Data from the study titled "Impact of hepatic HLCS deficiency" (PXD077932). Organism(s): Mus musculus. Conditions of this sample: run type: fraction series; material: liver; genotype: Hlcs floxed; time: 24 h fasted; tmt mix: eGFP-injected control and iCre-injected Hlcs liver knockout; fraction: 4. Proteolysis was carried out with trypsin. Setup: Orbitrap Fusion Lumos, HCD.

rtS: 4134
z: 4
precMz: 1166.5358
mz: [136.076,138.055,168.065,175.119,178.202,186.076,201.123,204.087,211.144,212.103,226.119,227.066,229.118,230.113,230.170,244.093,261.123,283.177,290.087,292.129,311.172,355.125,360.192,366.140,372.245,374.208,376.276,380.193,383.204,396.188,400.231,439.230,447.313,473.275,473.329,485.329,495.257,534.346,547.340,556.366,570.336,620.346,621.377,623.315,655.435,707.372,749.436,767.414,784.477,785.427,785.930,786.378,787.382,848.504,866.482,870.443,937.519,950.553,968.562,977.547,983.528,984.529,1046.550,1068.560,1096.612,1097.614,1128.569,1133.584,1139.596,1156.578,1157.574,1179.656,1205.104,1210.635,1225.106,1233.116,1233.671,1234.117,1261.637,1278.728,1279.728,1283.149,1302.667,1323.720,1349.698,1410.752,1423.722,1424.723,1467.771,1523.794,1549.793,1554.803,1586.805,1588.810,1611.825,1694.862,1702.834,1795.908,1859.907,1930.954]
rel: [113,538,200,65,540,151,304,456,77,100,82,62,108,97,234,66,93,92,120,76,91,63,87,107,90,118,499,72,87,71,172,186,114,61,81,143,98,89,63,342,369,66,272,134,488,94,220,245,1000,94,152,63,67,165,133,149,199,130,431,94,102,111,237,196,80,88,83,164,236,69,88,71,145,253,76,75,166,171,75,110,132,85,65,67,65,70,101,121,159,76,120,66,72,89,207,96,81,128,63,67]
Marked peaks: none made
Plausible peptides: no confident match